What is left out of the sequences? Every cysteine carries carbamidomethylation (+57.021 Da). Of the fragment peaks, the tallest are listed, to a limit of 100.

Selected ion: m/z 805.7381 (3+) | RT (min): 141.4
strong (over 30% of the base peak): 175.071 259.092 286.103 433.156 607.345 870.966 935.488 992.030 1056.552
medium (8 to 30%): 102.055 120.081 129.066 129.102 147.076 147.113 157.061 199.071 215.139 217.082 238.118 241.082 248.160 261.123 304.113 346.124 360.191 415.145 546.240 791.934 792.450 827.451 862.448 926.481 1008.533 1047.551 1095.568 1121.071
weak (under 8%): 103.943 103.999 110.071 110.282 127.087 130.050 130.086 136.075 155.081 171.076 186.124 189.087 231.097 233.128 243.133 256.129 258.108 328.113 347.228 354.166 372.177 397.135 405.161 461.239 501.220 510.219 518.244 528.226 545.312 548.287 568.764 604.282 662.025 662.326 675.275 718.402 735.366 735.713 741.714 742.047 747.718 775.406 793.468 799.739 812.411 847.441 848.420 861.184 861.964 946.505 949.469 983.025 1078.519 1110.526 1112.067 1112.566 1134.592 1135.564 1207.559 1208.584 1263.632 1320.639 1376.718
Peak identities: y(1) +K (147.113), y(2) +T (248.160), y(3) +V (347.228), y(5) +PY (607.345), y(9) (1008.533), y(10) +S (1095.568), y(10)++ (548.287), y(13)++ +RAL (718.402), y(14)++ +F (791.934), y(15)++ +A (827.451), y(16)++ +S (870.966), y(17)++ +E (935.488), y(18)++ +I (992.030), y(19)++ +E (1056.552), y(20)++ +E (1121.071), y(20)+++ (747.718), b(2) +SS (175.071), b(3) +E (304.113), b(4) +E (433.156), b(5) +I (546.240), b(10)++ (568.764), b(11) +A (1207.559), b(11)++ (604.282), b(12) +L (1320.639), y(1)-H2O (129.102), y(1)-NH3 (130.086), y(16)-H2O++ (861.964), y(16)-NH3++ (862.448), y(17)-H2O++ (926.481), y(18)-H2O++ (983.025), y(19)-H2O++ (1047.551), y(20)-H2O++ (1112.067), y(20)-NH3++ (1112.566), b(2)-H2O (157.061), b(3)-H2O (286.103), b(4)-H2O (415.145), b(5)-H2O (528.226), a(2) (147.076), a(4) (405.161), a(5) (518.244), precursor-H2O+++ (799.739), int. GK (186.124), int. SE-CO (189.087), int. SE-H2O (199.071), int. EI-CO (215.139), int. SE (217.082), int. EE-CO (231.097), int. PY-CO (233.128), int. EE-H2O (241.082), int. EI (243.133), int. EE (259.092), int. PY (261.123), int. SEE-H2O (328.113), int. SEE (346.124), int. EEI-H2O (354.166), int. PYV (360.191), int. EEI (372.177), int. PYVT (461.239), int. EEIE (501.220), Imm-E (102.055), Imm-F (120.081), Imm-Y (136.075)
Peptide: SSEEIESAFRALSSEGKPYVTK (very high, 99%)
Error: -1.7 ppm; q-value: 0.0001; Source protein: Spectrin alpha chain, non-erythrocytic 1 (SPTAN1, Q13813); Residues whose order the peaks leave open: S14-K17, P18-Y19

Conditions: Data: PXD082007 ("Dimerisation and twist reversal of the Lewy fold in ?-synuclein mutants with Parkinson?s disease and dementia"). The sample originates from Homo sapiens. Experimental condition: material: brain; extract: sarkosyl-insoluble fraction; method: label-free LC-MS/MS, Q Exactive Plus. The proteins were cleaved with trypsin. Fragmentation type: HCD.